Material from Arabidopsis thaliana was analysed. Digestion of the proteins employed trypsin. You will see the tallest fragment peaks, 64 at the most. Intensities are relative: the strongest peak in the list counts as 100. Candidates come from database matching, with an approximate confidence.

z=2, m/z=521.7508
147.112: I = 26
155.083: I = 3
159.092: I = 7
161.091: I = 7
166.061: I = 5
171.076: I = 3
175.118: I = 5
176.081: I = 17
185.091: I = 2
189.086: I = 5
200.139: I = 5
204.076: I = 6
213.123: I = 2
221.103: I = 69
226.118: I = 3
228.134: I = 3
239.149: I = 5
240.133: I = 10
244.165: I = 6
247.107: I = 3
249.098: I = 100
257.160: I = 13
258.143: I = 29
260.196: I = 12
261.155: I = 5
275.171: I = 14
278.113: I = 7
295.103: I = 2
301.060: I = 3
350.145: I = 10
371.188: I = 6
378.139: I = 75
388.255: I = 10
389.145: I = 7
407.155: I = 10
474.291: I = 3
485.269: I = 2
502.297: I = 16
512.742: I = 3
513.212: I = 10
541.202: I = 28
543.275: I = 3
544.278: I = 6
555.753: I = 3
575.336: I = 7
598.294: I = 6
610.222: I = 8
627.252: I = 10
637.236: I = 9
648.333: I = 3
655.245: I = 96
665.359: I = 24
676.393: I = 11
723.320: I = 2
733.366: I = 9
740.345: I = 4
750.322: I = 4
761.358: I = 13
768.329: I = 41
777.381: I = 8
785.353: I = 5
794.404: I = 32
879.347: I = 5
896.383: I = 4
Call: (pyro)-QHEYNLQK
Conf.: firm, 99%
Chemical formula: C46H67N13O15 | Intensity explained: 77% | Backbone bonds with an ion: 6 of 7 | Protein: At2g45860 (At2g45860, O80833) | Residues: 13-20 | Neutral mass: 1041.487 Da | Order not fixed by the main ion series: Q1-H2
Fragment ions:
mz,ion
147.112,y1+
275.171,y2+
388.255,y3+
502.297,y4+
665.359,y5+
794.404,y6+
249.098,b2+
378.139,b3+
541.202,b4+
655.245,b5+
768.329,b6+
896.383,b7+
257.160,y2-H2O+
258.143,y2-NH3+
485.269,y4-NH3+
648.333,y5-NH3+
777.381,y6-NH3+
637.236,b5-H2O+
750.322,b6-H2O+
221.103,a2+
350.145,a3+
513.212,a4+
627.252,a5+
512.742,p-H2O++
200.139,int(NL-CO)
228.134,int(NL)
278.113,int(YN)
389.145,int(EYN-H2O)
407.155,int(EYN)